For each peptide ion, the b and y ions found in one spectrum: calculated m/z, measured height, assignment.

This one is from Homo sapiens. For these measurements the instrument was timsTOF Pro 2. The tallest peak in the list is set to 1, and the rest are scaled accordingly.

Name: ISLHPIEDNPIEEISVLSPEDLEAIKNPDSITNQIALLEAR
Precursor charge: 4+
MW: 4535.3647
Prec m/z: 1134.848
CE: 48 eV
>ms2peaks
#1 375.199 | 0.54 y3
#2 451.266 | 0.30 b4
#3 510.261 | 0.45 b9 2+
#4 558.788 | 0.48 b10 2+
#5 601.367 | 0.36 y5
#6 615.330 | 0.43 b11 2+
#7 672.404 | 0.58 y6
#8 679.851 | 0.31 b12 2+
#9 744.372 | 0.71 b13 2+
#10 770.920 | 0.30 y14 2+
#11 785.488 | 0.44 y7
#12 800.914 | 0.79 b14 2+
#13 844.430 | 0.09 b15 2+
#14 891.989 | 0.53 y16 2+
#15 893.965 | 0.36 b16 2+
#16 905.473 | 0.31 b8
#17 913.547 | 0.20 y8
#18 948.531 | 0.19 y17 2+
#19 950.507 | 0.32 b17 2+
#20 984.050 | 0.29 y18 2+
#21 994.023 | 0.39 b18 2+
#22 1019.516 | 0.28 b9
#23 1027.589 | 0.22 y9
#24 1048.571 | 0.20 y19 2+
#25 1105.113 | 0.27 y20 2+
#26 1128.637 | 0.19 y10
#27 1164.584 | 0.04 b21 2+
#28 1221.126 | 0.24 b22 2+
#29 1227.148 | 0.34 y22 2+
#30 1241.721 | 0.09 y11
#31 1275.674 | 1.00 y23 2+
#32 1319.190 | 0.55 y24 2+
#33 1321.166 | 0.50 b24 2+
#34 1328.753 | 0.15 y12
#35 1358.695 | 0.16 b12
#36 1375.732 | 0.27 y25 2+
#37 1377.708 | 0.31 b25 2+
#38 1425.266 | 0.24 y26 2+
#39 1468.782 | 0.24 y27 2+
#40 1498.777 | 0.16 b27 2+
#41 1600.822 | 0.25 b14
#42 1654.367 | 0.04 y30 2+
#43 1654.876 | 0.33 y15

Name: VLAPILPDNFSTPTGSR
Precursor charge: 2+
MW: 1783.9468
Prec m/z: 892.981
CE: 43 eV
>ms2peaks
#1 284.197 | 0.65 b3
#2 381.250 | 0.82 b4
#3 420.220 | 0.48 y4
#4 494.334 | 0.41 b5
#5 517.273 | 0.67 y5
#6 607.418 | 0.59 b6
#7 618.321 | 0.05 y6
#8 705.353 | 0.47 y7
#9 852.421 | 0.19 y8
#10 966.464 | 0.24 y9
#11 1080.609 | 0.12 b10
#12 1081.491 | 0.30 y10
#13 1178.544 | 1.00 y11
#14 1268.688 | 0.29 b12
#15 1291.628 | 0.39 y12
#16 1404.712 | 0.10 y13
#17 1501.765 | 0.36 y14

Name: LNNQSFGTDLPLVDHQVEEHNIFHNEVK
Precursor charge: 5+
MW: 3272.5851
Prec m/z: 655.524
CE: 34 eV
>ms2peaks
#1 342.177 | 0.49 b3
#2 470.236 | 0.53 b4
#3 489.267 | 0.39 y4
#4 557.268 | 0.12 b5
#5 569.294 | 0.78 y9 2+
#6 626.326 | 0.47 y5
#7 633.815 | 0.57 y10 2+
#8 704.336 | 0.33 b6
#9 773.394 | 0.48 y6
#10 811.900 | 0.44 y13 2+
#11 826.407 | 0.36 b15 2+
#12 880.429 | 0.62 y14 2+
#13 886.478 | 0.32 y7
#14 937.943 | 0.45 y15 2+
#15 977.432 | 0.46 b9
#16 987.477 | 0.58 y16 2+
#17 1000.521 | 1.00 y8
#18 1044.019 | 0.45 y17 2+
#19 1092.545 | 0.29 y18 2+
#20 1266.623 | 0.34 y10
#21 1395.665 | 0.05 y11
#22 1514.713 | 0.12 b26 2+

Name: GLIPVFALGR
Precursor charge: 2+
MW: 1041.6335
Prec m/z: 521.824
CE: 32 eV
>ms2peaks
#1 232.140 | 0.17 y2
#2 284.197 | 0.22 b3
#3 345.224 | 0.20 y3
#4 416.262 | 0.17 y4
#5 563.330 | 0.77 y5
#6 627.386 | 0.18 b6
#7 662.398 | 0.22 y6
#8 759.451 | 1.00 y7
#9 872.535 | 0.09 y8

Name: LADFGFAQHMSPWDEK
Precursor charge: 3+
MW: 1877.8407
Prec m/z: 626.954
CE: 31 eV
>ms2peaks
#1 300.155 | 0.51 b3
#2 577.262 | 0.51 y4
#3 674.314 | 0.53 y5
#4 688.309 | 1.00 y11 2+
#5 716.819 | 0.26 y12 2+
#6 761.346 | 0.21 y6
#7 790.354 | 0.68 y13 2+
#8 847.867 | 0.69 y14 2+
#9 883.386 | 0.46 y15 2+
#10 892.387 | 0.32 y7
#11 1029.446 | 0.52 y8
#12 1228.542 | 0.37 y10

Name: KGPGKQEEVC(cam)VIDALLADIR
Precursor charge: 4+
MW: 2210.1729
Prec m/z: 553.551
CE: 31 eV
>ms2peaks
#1 288.203 | 0.68 y2
#2 403.230 | 0.90 y3
#3 474.267 | 0.42 y4
#4 557.271 | 0.56 b10 2+
#5 587.351 | 0.67 y5
#6 606.806 | 0.49 b11 2+
#7 700.435 | 0.49 y6
#8 720.861 | 1.00 b13 2+
#9 756.380 | 0.29 b14 2+
#10 771.472 | 0.51 y7
#11 854.437 | 0.36 b8
#12 886.499 | 0.12 y8
#13 953.505 | 0.23 b9
#14 1113.536 | 0.60 b10

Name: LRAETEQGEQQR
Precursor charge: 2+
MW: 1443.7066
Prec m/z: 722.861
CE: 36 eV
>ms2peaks
#1 431.236 | 1.00 y3
#2 617.300 | 0.30 y5
#3 700.362 | 0.57 b6
#4 745.359 | 0.36 y6
#5 828.421 | 0.39 b7
#6 874.401 | 0.38 y7
#7 885.442 | 0.22 b8
#8 975.449 | 0.55 y8
#9 1014.485 | 0.33 b9
#10 1142.544 | 0.38 b10
#11 1175.529 | 0.41 y10
#12 1270.602 | 0.50 b11

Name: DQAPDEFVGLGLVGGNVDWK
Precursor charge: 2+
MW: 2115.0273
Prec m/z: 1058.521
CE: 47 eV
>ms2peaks
#1 315.130 | 0.43 b3
#2 333.192 | 0.36 y2
#3 448.219 | 0.22 y3
#4 527.210 | 0.49 b5
#5 656.252 | 0.53 b6
#6 661.330 | 0.58 y5
#7 718.352 | 0.46 y6
#8 775.373 | 0.70 y7
#9 803.321 | 0.36 b7
#10 874.442 | 0.29 y8
#11 902.389 | 1.00 b8
#12 959.411 | 0.67 b9
#13 1044.547 | 0.60 y10
#14 1072.495 | 0.31 b10
#15 1129.516 | 0.28 b11
#16 1157.631 | 0.36 y11
#17 1214.653 | 0.43 y12
#18 1341.668 | 0.30 b13
#19 1398.690 | 0.54 b14
#20 1460.790 | 0.29 y14

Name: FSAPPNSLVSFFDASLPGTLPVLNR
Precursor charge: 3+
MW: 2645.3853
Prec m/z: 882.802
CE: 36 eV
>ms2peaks
#1 402.246 | 0.58 y3
#2 483.790 | 1.00 y9 2+
#3 598.367 | 0.60 y5
#4 676.880 | 0.71 y13 2+
#5 812.499 | 0.61 y7
#6 814.409 | 0.34 b8
#7 913.478 | 0.39 b9
#8 966.573 | 0.37 y9
#9 1079.657 | 0.42 y10
#10 1147.578 | 0.37 b11
#11 1166.689 | 0.34 y11
#12 1680.827 | 0.37 b16

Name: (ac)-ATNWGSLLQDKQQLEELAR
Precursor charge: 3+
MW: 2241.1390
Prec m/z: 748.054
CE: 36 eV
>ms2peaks
#1 215.103 | 0.35 b2
#2 329.146 | 0.12 b3
#3 359.240 | 0.26 y3
#4 488.283 | 0.31 y4
#5 515.225 | 0.25 b4
#6 615.328 | 0.24 y10 2+
#7 617.325 | 0.37 y5
#8 659.278 | 0.29 b6
#9 679.357 | 0.38 y11 2+
#10 730.409 | 0.35 y6
#11 735.899 | 0.35 y12 2+
#12 756.876 | 0.03 b13 2+
#13 792.441 | 0.60 y13 2+
#14 835.957 | 0.27 y14 2+
#15 858.468 | 0.30 y7
#16 864.468 | 1.00 y15 2+
#17 957.508 | 0.68 y16 2+
#18 986.527 | 0.32 y8
#19 1014.529 | 0.25 y17 2+
#20 1065.053 | 0.31 y18 2+
#21 1357.707 | 0.23 y11
#22 1384.686 | 0.21 b12
#23 1670.907 | 0.14 y14

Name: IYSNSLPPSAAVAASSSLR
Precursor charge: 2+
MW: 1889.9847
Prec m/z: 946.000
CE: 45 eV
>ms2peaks
#1 565.262 | 0.92 b5
#2 678.346 | 0.73 b6
#3 790.442 | 0.65 y8
#4 861.479 | 0.60 y9
#5 1116.601 | 0.59 y12
#6 1213.654 | 1.00 y13

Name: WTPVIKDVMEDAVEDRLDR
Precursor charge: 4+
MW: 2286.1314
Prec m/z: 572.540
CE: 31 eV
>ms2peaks
#1 280.169 | 0.48 y4 2+
#2 487.257 | 0.50 y8 2+
#3 544.770 | 0.82 y9 2+
#4 657.824 | 0.06 b11 2+
#5 674.358 | 0.37 y5
#6 674.812 | 1.00 y11 2+
#7 724.346 | 0.69 y12 2+
#8 781.859 | 0.62 y13 2+
#9 845.907 | 0.69 y14 2+
#10 902.449 | 0.54 y15 2+
#11 951.983 | 0.41 y16 2+

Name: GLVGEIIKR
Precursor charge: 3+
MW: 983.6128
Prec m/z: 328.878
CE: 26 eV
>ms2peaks
#1 303.214 | 0.19 y2
#2 329.716 | 0.21 y5 2+
#3 358.227 | 0.21 y6 2+
#4 407.761 | 0.20 y7 2+
#5 416.298 | 0.58 y3
#6 529.382 | 0.37 y4
#7 658.425 | 0.21 y5
#8 715.446 | 1.00 y6
#9 814.515 | 0.13 y7